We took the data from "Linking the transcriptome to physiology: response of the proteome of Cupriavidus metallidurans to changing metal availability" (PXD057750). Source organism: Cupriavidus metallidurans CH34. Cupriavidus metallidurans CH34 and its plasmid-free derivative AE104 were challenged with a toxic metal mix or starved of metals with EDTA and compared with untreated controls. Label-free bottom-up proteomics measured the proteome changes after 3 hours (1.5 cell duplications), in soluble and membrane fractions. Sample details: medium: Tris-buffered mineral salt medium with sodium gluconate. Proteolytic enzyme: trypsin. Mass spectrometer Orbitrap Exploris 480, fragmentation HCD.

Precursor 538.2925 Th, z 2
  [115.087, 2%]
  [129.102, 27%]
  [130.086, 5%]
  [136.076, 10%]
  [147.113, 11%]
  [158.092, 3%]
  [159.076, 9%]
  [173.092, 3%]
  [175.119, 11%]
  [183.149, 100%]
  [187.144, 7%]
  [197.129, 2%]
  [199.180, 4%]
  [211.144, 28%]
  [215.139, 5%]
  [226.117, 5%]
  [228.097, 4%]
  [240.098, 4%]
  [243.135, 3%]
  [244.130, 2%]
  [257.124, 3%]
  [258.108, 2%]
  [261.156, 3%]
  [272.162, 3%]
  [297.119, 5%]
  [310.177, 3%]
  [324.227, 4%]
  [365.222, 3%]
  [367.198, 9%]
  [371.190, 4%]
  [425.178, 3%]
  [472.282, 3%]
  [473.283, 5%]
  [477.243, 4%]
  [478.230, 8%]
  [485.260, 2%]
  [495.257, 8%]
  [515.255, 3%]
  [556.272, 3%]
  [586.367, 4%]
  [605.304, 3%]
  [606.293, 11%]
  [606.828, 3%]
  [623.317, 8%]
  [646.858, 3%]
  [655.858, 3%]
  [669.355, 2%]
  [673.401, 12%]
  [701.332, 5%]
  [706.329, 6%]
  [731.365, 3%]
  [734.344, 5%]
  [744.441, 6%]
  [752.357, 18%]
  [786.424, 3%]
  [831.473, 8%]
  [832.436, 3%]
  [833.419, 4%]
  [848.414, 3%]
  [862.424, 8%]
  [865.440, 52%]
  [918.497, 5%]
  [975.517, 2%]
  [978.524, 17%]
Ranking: {"PILEQQGYK": "99%"}
Calculated mass: 1074.5710 Da
Error: -0.5 ppm
Matched intensity: 68%
Bonds covered: 8 of 8
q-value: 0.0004
Protein: Lipoprotein (Rmet_4988, Q1LDC6)
Residues: 51-59
Observed mass: 1074.570 Da
Stretches of unproven order: none
Peak assignments:
  [115.087, 2%] [none]
  [129.102, 27%] [y1-H2O]
  [130.086, 5%] [y1-NH3]
  [136.076, 10%] [Y immonium]
  [147.113, 11%] [y1]
  [158.092, 3%] [none]
  [159.076, 9%] [none]
  [173.092, 3%] [none]
  [175.119, 11%] [none]
  [183.149, 100%] [a2]
  [187.144, 7%] [none]
  [197.129, 2%] [none]
  [199.180, 4%] [none]
  [211.144, 28%] [b2]
  [215.139, 5%] [int(LE-CO)]
  [226.117, 5%] [none]
  [228.097, 4%] [none]
  [240.098, 4%] [int(EQ-H2O)]
  [243.135, 3%] [int(LE)]
  [244.130, 2%] [none]
  [257.124, 3%] [int(QQ)]
  [258.108, 2%] [int(EQ)]
  [261.156, 3%] [none]
  [272.162, 3%] [none]
  [297.119, 5%] [none]
  [310.177, 3%] [y2]
  [324.227, 4%] [b3]
  [365.222, 3%] [none]
  [367.198, 9%] [y3]
  [371.190, 4%] [int(LEQ)]
  [425.178, 3%] [none]
  [472.282, 3%] [none]
  [473.283, 5%] [none]
  [477.243, 4%] [y4-H2O]
  [478.230, 8%] [y4-NH3]
  [485.260, 2%] [none]
  [495.257, 8%] [y4]
  [515.255, 3%] [none]
  [556.272, 3%] [none]
  [586.367, 4%] [none]
  [605.304, 3%] [none]
  [606.293, 11%] [y5-NH3]
  [606.828, 3%] [none]
  [623.317, 8%] [y5]
  [646.858, 3%] [none]
  [655.858, 3%] [none]
  [669.355, 2%] [none]
  [673.401, 12%] [none]
  [701.332, 5%] [none]
  [706.329, 6%] [none]
  [731.365, 3%] [none]
  [734.344, 5%] [y6-H2O]
  [744.441, 6%] [none]
  [752.357, 18%] [y6]
  [786.424, 3%] [none]
  [831.473, 8%] [none]
  [832.436, 3%] [none]
  [833.419, 4%] [none]
  [848.414, 3%] [y7-NH3]
  [862.424, 8%] [none]
  [865.440, 52%] [y7]
  [918.497, 5%] [none]
  [975.517, 2%] [none]
  [978.524, 17%] [y8]